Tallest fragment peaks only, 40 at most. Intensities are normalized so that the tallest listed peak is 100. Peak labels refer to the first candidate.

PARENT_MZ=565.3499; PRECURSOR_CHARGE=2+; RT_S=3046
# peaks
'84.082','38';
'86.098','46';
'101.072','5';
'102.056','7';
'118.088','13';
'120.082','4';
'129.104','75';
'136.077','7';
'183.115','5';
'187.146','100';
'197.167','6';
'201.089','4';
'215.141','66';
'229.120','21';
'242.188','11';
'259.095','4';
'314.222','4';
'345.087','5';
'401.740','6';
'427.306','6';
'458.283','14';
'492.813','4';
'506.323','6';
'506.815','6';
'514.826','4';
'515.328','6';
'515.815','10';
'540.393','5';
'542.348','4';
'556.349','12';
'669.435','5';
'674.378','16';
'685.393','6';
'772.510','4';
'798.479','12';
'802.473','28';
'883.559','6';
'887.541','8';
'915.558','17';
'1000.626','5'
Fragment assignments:
| m/z | ion |
|---|---|
| 118.088 | y1 |
| 674.378 | y6 |
| 802.473 | y7 |
| 401.740 | y7++ |
| 915.558 | y8 |
| 458.283 | y8++ |
| 514.826 | y9++ |
| 215.141 | b2 |
| 506.815 | b9++ |
| 229.120 | y2-H2O |
| 187.146 | a2 |
| 556.349 | prec-H2O++ |
| 242.188 | int. IK |
| 259.095 | int. EE |
| 314.222 | int. KGK |
| 427.306 | int. IKGK |
| 84.082 | K-NH3 immonium |
| 86.098 | L/I immonium |
| 102.056 | E immonium |
ID: TLIKGKIEEV
How sure: almost certain, 99%
Modifications: none | Elemental formula: C51H92N12O16 | Theoretical neutral mass: 1128.6754 Da | Intensity explained: 68% | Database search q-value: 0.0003 | Species: Homo sapiens | Neutral mass: 1128.685 Da | Order not fixed by the main ion series: G5-E9

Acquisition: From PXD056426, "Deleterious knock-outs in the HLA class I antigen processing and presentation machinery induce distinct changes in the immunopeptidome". The sample was taken from Homo sapiens. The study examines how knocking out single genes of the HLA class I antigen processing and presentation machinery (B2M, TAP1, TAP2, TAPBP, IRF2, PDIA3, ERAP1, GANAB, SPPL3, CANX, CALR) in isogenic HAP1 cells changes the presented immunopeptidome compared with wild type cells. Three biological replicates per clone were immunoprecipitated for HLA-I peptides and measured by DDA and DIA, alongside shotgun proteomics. The sample: strain: HAP1; material: cultured cells; extract: HLA class I immunopeptides (W6/32 immunoprecipitation). No digest: the peptides were measured without adding a protease. Fragmentation: HCD; instrument: Q Exactive HF.